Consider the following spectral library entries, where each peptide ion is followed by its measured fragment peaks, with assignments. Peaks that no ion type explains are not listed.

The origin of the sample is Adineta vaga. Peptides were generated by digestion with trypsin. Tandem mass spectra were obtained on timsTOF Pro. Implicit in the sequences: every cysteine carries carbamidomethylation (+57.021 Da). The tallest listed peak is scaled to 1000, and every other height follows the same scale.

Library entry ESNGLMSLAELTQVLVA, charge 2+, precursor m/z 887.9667
• 632.27 [1000] <b6>
• 1032.47 [785] <b10>
• 501.23 [638] <b5>
• 614.26 [542] <b6-H2O>
• 814.38 [513] <b8-H2O>
• 903.42 [460] <b9>
• 832.39 [414] <b8>
• 1145.55 [377] <b11>
• 615.24 [367] <b6-NH3>
• 701.30 [360] <b7-H2O>
• 483.22 [356] <b5-H2O>
• 719.31 [333] <b7>
• 1374.66 [325] <b13>
• 885.41 [314] <b9-H2O>
• 1246.61 [285] <b12>
• 815.36 [219] <b8-NH3>
• 388.15 [217] <b4>
• 529.34 [204] <y5>
• 370.14 [191] <b4-H2O>
Confidence: 99%